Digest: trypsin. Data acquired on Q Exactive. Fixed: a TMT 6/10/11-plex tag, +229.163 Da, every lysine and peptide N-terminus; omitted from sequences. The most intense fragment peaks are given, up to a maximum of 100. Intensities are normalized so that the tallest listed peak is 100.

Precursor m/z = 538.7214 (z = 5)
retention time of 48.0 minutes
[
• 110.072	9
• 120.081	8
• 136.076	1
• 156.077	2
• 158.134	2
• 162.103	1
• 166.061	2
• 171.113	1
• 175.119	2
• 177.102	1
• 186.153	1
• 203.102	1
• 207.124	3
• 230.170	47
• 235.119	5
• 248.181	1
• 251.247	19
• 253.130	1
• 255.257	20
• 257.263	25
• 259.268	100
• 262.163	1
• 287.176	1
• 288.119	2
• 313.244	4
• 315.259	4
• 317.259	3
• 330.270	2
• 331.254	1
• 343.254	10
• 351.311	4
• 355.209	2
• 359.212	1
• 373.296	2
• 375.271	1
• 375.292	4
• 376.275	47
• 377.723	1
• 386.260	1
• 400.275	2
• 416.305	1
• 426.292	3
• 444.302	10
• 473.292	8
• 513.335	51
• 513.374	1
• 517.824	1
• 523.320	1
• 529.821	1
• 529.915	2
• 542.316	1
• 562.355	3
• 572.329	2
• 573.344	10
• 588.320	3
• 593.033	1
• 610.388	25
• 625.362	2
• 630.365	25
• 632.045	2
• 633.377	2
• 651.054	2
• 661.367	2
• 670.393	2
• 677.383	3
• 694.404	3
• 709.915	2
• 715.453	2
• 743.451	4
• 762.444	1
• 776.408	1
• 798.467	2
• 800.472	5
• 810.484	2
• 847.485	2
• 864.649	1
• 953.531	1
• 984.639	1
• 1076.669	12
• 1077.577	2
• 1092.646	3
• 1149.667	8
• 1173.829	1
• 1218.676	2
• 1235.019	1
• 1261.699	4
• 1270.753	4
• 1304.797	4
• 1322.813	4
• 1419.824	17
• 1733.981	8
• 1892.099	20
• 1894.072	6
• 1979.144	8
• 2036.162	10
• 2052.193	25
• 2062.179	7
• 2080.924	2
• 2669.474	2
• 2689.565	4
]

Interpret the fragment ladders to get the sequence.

The 5+ precursor at m/z 538.7214 corresponds to a neutral mass of 2688.571 Da.

The y ladder begins at 19.018 (water plus a proton) and is read from the C-terminus:
y1 376.275: +357.257 = K(+229.16)
y2 513.335: +137.060 = H
y3 610.388: +97.053 = P
y5 798.467: +188.079 = a gap, perhaps G + M, or S + T
y7 1270.753: +472.286 = a gap, perhaps D + K(+229.16)
From the end of the y ladder to the whole peptide (MH+): 1418.82 = unidentified residues

Beginning at a proton (1.007), read the b ions from the N-terminus:
b1 343.254: +342.247 = L/I with the terminal +229.16
b2 444.302: +101.048 = T
b3 573.344: +129.042 = E
b4 630.365: +57.021 = G
b5 743.451: +113.086 = L/I
b6 800.472: +57.021 = G
b8 1304.797: +504.325 = a gap, perhaps F + K(+229.16)
b9 1419.824: +115.027 = D
b11 1892.099: +472.275 = a gap, perhaps D + K(+229.16)
b12 1979.144: +87.045 = S

From b 1979.144, y 610.388 and the neutral mass: 101.05 = T

Sequence with mass gaps: LTEGLG[504.325 Da]D[472.275 Da]STPHK. L = Leu or Ile.

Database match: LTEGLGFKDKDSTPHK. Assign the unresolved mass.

- FK[TMT6plex]: calculated 504.326, observed 504.325
- K[TMT6plex]D: calculated 472.285, observed 472.275
Total: 2688.562 Da calculated, 2688.571 Da from the precursor.

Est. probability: 0.99
Peak annotations: 513.34 y2 | 230.17 cleaved tag | 376.28 y1 | 630.37 b4 | 610.39 y3 | 1892.10 b11 | 1419.82 b9 | 573.34 b3 | 343.25 b1 | 444.30 b2 | 110.07 H immonium | 1979.14 b12 | 120.08 F immonium | 473.29 int KD | 2062.18 b13-H2O | 800.47 b6 | 235.12 int PH | 743.45 b5 | 2689.57 precursor | 1270.75 y7 | 1304.80 b8 | 315.26 a1 | 562.36 int GFK | 207.12 int PH-CO | 677.38 int GFKD | 426.29 b2-H2O | 694.40 y4-NH3 | 588.32 int DKD | 798.47 y5 | 661.37 int KDST | 715.45 a5 | 288.12 int TEG | 593.03 b10+++ | 171.11 int GL | 416.31 a2